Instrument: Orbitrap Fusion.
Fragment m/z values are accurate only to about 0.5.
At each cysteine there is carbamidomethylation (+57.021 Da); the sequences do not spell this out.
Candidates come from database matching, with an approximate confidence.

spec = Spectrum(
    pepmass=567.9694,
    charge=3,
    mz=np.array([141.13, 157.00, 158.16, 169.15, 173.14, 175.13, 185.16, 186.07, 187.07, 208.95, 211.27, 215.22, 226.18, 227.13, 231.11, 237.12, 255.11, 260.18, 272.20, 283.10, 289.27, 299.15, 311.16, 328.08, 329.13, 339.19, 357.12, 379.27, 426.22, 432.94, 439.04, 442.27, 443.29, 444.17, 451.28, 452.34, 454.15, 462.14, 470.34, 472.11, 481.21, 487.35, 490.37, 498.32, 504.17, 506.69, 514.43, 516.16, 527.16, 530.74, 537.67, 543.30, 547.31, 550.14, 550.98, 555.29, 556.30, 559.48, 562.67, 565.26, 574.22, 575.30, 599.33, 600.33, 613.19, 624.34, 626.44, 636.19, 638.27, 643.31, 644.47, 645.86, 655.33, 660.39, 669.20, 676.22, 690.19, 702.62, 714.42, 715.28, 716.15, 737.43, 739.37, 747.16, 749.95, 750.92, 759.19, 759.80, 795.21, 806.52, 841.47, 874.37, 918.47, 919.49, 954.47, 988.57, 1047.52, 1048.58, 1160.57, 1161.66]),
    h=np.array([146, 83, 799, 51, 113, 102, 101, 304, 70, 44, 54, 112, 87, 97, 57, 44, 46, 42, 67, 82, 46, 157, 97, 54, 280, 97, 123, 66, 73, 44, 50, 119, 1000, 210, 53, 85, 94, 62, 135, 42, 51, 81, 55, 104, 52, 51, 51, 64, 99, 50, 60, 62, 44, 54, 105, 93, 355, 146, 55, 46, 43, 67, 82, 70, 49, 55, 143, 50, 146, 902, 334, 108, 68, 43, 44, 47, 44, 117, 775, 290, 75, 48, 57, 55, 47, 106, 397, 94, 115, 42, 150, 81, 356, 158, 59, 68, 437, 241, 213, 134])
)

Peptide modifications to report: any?
Yes. On the peptide: phosphorylation on T13.

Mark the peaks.
173.14 a2
175.13 y1
186.07 y3-H3PO4^2
339.19 y2-NH3
442.27 y8-H3PO4^2 or a4
451.28 y3-H2O
452.34 b4-H2O
470.34 b4
550.98 y9-H2O^2
645.86 y11-H3PO4^2
702.62 y12-H3PO4^2
759.19 y13-H3PO4^2
988.57 b9-H2O

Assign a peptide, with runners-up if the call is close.
SILRNHGIDARLT[Phospho]R
Certainty: probable, 95%
Runners-up: S[Phospho]ILRNHGIDARLTR (outside chance, 5%)

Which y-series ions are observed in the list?
y1.

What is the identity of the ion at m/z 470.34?
That peak, m/z 470.34, is b4: the first 4 residues (SILR), charge 1+.

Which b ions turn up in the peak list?
b4.